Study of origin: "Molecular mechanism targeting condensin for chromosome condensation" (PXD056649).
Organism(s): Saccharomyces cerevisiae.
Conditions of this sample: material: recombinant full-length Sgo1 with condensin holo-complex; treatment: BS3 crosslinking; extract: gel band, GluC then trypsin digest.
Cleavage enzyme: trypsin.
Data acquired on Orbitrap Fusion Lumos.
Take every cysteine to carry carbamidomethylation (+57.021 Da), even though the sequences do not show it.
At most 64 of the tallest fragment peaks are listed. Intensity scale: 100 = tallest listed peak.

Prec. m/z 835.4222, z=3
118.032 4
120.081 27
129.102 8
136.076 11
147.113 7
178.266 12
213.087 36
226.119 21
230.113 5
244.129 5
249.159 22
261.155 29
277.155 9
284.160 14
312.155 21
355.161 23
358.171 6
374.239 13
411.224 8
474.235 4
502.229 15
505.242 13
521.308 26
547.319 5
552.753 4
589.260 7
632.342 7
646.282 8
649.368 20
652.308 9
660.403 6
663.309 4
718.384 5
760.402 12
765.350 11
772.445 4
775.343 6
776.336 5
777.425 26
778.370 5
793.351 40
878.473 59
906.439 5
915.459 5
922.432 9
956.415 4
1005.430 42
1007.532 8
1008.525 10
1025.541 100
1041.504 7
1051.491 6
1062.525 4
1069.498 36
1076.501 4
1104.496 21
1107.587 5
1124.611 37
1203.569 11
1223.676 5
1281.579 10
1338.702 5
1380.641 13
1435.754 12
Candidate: LYPQEFSGFPDVVFTQQFINK
Confidence: secure
PTMs: none
Formula: C120H170N26O33
Error: +1.0 ppm
Protein: Regulatory protein ADR1 (ADR1, P07248)
Protein's organism: Saccharomyces cerevisiae
Residues whose order the peaks leave open: L1-Y2, P3-F6, S7-G8
Peak assignments:
m/z 147.113: y1+
m/z 261.155: y2+
m/z 374.239: y3+
m/z 521.308: y4+
m/z 649.368: y5+
m/z 777.425: y6+
m/z 878.473: y7+
m/z 1025.541: y8+
m/z 1124.611: y9+
m/z 1223.676: y10+
m/z 1338.702: y11+
m/z 1435.754: y12+
m/z 718.384: y12++
m/z 277.155: b2+
m/z 778.370: b6+
m/z 922.432: b8+
m/z 1069.498: b9+
m/z 1281.579: b11+
m/z 1380.641: b12+
m/z 129.102: y1-H2O+
m/z 244.129: y2-NH3+
m/z 632.342: y5-NH3+
m/z 760.402: y6-NH3+
m/z 1007.532: y8-H2O+
m/z 1107.587: y9-NH3+
m/z 1051.491: b9-H2O+
m/z 249.159: a2+
m/z 1041.504: a9+
m/z 213.087: int. PD
m/z 226.119: int. PQ
m/z 230.113: int. TQ
m/z 312.155: int. PDV
m/z 355.161: int. PQE
m/z 358.171: int. TQQ
m/z 411.224: int. PDVV
m/z 502.229: int. PQEF
m/z 505.242: int. FTQQ
m/z 589.260: int. PQEFS
m/z 646.282: int. PQEFSG
m/z 120.081: Imm-F
m/z 136.076: Imm-Y